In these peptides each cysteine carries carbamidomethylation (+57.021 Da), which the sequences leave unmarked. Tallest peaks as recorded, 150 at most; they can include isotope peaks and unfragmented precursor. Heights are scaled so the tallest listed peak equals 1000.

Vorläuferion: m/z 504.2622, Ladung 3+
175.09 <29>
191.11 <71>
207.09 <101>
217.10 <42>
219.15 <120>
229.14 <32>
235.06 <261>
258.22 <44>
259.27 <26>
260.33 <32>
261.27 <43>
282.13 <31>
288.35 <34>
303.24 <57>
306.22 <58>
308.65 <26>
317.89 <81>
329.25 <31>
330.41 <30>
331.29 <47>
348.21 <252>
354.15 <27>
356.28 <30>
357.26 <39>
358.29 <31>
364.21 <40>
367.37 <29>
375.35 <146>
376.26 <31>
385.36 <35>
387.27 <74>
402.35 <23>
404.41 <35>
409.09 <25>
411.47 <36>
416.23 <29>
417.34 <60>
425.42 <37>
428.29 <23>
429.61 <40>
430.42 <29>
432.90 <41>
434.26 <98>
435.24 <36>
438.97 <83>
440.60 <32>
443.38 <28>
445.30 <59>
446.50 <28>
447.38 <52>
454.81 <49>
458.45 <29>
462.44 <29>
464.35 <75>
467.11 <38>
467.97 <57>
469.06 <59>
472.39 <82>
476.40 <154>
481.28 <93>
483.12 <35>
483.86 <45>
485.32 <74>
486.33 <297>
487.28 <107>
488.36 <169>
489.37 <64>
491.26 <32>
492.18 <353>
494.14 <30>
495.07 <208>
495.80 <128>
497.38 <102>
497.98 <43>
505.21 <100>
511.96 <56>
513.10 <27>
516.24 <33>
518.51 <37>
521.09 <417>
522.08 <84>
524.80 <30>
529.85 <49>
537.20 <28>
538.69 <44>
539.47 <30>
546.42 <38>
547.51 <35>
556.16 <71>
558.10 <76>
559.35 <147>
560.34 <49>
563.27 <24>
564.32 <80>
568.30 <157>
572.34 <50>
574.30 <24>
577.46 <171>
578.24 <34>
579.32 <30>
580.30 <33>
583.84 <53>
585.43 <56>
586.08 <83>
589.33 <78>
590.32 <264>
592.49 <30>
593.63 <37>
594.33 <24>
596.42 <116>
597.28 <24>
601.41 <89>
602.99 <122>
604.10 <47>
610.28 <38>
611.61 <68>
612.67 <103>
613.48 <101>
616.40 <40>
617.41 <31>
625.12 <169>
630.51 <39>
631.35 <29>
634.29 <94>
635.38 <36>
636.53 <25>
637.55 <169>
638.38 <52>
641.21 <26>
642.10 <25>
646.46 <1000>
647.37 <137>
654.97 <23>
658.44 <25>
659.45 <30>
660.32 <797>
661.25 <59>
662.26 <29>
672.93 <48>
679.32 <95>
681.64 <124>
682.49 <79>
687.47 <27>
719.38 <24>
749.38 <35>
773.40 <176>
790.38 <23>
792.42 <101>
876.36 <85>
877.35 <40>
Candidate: FASLKDVDLSQMR at M+1, probable or MSSAGFRRPKSMR, outside chance
PTMs: none
Formula: C65H108N18O21S
Calculated monoisotopic mass: 1508.7657 Da
Matched intensity: 21%
Cleavages seen: 6 of 12
Observed mass: 1509.765 Da (M+1 peak)
Peak identities (top candidate): y(1) = 175.09 | b(2) = 219.15 | y(5) 2+ = 317.89 | y(6) 2+ = 375.35 | y(3) = 434.26 | y(3) 13C = 435.24 | b(8) 2+ = 438.97 | y(4) = 521.09 | y(4) 13C = 522.08 | y(10) 2+ or b(11) 2+ = 602.99 | y(5) = 634.29 | y(5) 13C = 635.38 | y(11) 2+ = 646.46 | y(6) = 749.38 | b(8) = 876.36 | b(8) 13C = 877.35

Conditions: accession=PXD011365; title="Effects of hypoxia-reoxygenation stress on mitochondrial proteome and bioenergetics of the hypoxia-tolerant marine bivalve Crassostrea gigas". The sample derives from Magallana gigas. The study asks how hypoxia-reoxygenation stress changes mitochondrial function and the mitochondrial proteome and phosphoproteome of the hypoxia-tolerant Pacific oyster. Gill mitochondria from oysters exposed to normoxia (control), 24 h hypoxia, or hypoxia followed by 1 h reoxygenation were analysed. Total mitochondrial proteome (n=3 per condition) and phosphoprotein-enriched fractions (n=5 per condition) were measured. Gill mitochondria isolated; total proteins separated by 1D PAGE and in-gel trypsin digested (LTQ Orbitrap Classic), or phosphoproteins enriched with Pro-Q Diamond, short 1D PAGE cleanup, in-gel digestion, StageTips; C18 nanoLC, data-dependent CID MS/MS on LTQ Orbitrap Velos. Sample conditions: material: gill mitochondria; extract: phosphoprotein-enriched mitochondrial proteins. Digested with trypsin. MS2 resolution: low (0.5 m/z tolerance).